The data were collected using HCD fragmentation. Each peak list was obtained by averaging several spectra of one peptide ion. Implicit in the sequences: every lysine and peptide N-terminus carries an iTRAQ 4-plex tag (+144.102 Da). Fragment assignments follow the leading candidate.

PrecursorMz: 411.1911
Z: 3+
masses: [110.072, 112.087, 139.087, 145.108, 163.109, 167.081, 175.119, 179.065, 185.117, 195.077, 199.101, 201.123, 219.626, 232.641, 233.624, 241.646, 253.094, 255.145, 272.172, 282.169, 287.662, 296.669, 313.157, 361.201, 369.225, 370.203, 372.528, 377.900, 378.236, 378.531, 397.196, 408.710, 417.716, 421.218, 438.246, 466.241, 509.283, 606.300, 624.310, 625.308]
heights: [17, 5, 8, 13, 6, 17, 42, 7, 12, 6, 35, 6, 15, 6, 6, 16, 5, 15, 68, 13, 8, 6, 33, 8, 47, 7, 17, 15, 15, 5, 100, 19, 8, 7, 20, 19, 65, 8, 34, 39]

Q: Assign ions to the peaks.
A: 397.196 (b2) | 272.172 (y2) | 509.283 (y5-98) | 369.225 (y3) | 175.119 (y1) | 625.308 (b4) | 199.101 (b2^2) | 624.310 (y6-98) | 313.157 (b4^2) | 438.246 (y4-98) | 110.072 (Imm-H) | 219.626 (y4-98^2) | 255.145 (y2-17) | 282.169 (b1) | 145.108 (intact tag) | 185.117 (y3^2) | 378.531 (precursor-98^3) | 112.087 (Imm-R-17)

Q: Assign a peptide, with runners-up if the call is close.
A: HDLDAS(ph)PPR, probability 0.99

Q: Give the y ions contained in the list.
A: y1, y2 and y3.

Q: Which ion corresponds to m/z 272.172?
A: Ion y2 is the peak at m/z 272.172: the last 2 residues (PR), charge 1+.